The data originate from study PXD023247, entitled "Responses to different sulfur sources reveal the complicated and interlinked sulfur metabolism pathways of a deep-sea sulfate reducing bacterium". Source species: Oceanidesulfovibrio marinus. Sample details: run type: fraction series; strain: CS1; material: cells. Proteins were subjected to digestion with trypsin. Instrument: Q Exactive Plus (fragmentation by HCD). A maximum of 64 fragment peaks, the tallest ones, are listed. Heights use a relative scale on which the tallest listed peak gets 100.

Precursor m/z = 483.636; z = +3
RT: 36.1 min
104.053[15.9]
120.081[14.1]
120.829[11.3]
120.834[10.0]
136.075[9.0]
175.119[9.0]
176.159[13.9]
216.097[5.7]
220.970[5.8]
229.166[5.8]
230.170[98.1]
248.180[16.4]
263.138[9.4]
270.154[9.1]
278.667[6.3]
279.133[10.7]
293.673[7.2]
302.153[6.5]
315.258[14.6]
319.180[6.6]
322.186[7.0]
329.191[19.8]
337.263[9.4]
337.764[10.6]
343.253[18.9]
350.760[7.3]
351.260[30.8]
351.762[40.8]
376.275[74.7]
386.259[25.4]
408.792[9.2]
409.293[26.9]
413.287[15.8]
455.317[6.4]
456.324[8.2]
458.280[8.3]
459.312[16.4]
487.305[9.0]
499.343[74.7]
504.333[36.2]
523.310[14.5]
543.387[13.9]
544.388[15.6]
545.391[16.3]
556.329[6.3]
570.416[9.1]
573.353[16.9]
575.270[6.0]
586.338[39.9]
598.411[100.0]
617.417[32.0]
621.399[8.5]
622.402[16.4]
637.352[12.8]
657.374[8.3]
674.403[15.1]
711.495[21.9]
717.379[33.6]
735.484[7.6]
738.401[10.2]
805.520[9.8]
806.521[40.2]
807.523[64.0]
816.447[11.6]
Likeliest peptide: [+229.1629]-GVLVITNM[+15.9949]K[+229.1629]
Assignment confidence: very strong
PTMs: a TMT 6/10/11-plex tag on the N-terminus, oxidation on M8 and a TMT 6/10/11-plex tag on K9; Elemental formula: C59[13C]8H119N13[15N]2O17S; Theoretical neutral mass: 1447.8838 Da; Backbone bonds with an ion: 7 of 8; Measured neutral mass: 1447.886 Da; Stretches of unproven order: G1-V2
Peak annotations:
immonium M	104.053
tag ion	230.170
y3++	319.180
y1	376.275
b2	386.259
y2-CH4SO	459.312
b3	499.343
y2	523.310
a4	570.416
y3-CH4SO	573.353
b4	598.411
y3	637.352
y4-CH4SO	674.403
b5	711.495
y4	738.401